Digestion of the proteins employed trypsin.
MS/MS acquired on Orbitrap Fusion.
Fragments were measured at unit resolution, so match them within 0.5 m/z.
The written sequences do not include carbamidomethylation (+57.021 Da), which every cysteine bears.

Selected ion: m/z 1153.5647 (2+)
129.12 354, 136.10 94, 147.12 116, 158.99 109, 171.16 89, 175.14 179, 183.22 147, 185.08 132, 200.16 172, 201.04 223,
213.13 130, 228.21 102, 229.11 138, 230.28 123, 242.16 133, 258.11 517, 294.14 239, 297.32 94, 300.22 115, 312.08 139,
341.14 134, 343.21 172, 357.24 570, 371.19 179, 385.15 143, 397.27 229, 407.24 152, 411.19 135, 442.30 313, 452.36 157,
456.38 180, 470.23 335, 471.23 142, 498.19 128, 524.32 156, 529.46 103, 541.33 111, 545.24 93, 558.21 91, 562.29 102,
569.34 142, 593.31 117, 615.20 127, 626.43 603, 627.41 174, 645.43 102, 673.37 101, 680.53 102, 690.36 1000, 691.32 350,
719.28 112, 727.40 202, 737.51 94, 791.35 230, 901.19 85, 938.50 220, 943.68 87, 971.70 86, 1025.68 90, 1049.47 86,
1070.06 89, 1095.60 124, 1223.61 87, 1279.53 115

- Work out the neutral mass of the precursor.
  2305.115 Da, found by subtracting 1.00728 from the m/z and multiplying the difference by 2.

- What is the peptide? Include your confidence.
  GAEVLVGNEDVEGVFTPGELM[Oxidation]K (99%)

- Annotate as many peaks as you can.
  129.12	b2
147.12	y1
258.11	b3
294.14	y2
357.24	b4
407.24	y3
442.30	a5
470.23	b5
471.23	b5 13C
541.33	a6
569.34	b6
593.31	y5
626.43	b7
627.41	b7 13C
673.37	y6-NH3
690.36	y6
691.32	y6 13C
791.35	y7
938.50	y8
1223.61	y11

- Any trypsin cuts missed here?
  None were missed.